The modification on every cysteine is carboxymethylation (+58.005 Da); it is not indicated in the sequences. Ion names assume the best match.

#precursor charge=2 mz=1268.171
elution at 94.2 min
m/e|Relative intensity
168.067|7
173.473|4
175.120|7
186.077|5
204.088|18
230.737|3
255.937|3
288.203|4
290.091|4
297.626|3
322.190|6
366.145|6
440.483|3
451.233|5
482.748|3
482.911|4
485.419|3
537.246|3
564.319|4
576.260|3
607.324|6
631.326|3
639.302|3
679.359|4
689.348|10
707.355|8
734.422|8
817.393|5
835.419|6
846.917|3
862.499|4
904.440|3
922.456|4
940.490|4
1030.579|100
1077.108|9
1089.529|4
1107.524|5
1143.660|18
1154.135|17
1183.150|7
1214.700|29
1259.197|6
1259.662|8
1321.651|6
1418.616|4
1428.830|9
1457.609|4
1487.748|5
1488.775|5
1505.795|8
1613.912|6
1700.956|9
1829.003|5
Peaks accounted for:
- y9, 1030.579
- y11, 1214.700
- y10, 1143.660
- y23^2+, 1154.135
- b10-H2O, 689.348
- y16, 1700.956
- y13, 1428.830
- y21^2+, 1077.108
- b18, 1505.795
- y6, 734.422
- b10, 707.355
- parent-NH3^2+, 1259.662
- y1, 175.120
- y15, 1613.912
- b16, 1321.651
- y2, 322.190
- b11, 835.419
- y17, 1829.003
- b14, 1107.524
- b11-H2O, 817.393
- y3, 451.233
- a10, 679.359
- b12, 922.456
- y4, 564.319
- b14-H2O, 1089.529
- b8, 537.246
- b12-H2O, 904.440
- b9-H2O, 576.260
Shortlist: {"GGGGPGPGGLQSGQTIALPAQGLIEFR": "99%"}
Calculated mass: 2534.3241 Da | Intensity explained: 72% | Bond coverage: 15 of 26 | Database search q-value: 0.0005 | Residues whose order the peaks leave open: P5-G6, P7-G8, G9-L10, G13-Q14, T15-I16, P19-Q21, G22-L23

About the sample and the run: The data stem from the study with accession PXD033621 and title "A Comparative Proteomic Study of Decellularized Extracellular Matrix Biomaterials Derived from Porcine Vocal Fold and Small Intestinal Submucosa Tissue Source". Taxonomy: Sus scrofa. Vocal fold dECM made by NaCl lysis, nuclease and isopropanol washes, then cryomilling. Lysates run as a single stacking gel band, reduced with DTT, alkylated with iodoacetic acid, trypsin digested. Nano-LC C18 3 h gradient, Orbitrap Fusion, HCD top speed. Conditions of this sample: material: small intestinal submucosa; treatment: decellularized (commercial). Digestion protease: trypsin. Source instrument: Orbitrap Fusion.